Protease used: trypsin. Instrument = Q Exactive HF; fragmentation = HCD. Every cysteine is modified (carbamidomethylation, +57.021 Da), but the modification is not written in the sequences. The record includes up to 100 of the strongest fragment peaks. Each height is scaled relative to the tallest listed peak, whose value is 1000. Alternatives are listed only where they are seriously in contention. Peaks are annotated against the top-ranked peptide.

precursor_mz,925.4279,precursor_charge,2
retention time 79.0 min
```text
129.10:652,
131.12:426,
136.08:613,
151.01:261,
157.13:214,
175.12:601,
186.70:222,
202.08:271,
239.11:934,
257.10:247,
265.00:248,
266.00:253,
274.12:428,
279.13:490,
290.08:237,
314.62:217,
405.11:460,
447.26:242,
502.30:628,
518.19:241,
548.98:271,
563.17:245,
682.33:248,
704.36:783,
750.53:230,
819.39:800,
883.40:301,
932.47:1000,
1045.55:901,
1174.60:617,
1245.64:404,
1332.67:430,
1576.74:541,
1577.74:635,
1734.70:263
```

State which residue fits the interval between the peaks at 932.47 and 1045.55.
Here the gap is 113.08, a match for leucine or isoleucine (L/I) with its residue mass of 113.08.

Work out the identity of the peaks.
175.12 y1 +R | 502.30 y4 +VLD | 704.36 y6 +SD | 819.39 y7 +D | 932.47 y8 +L | 1045.55 y9 +I | 1174.60 y10 +E | 1245.64 y11 +A | 1332.67 y12 +S | 1576.74 y14 +ED | 274.12 b2 +IC | 518.19 b4 +ED | 290.08 int(CE) | 405.11 int(CED) | 1577.74 y14 isotope

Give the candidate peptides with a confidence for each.
ICEDSAEILDSDVLDR
Probability correct: 99%

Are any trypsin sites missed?
None present.

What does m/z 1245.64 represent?
mz=1245.64; ion=y11; description=the last 11 residues (AEILDSDVLDR), charge 1+

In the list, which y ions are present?
y1, y4, y6, y7, y8, y9, y10, y11, y12 and y14.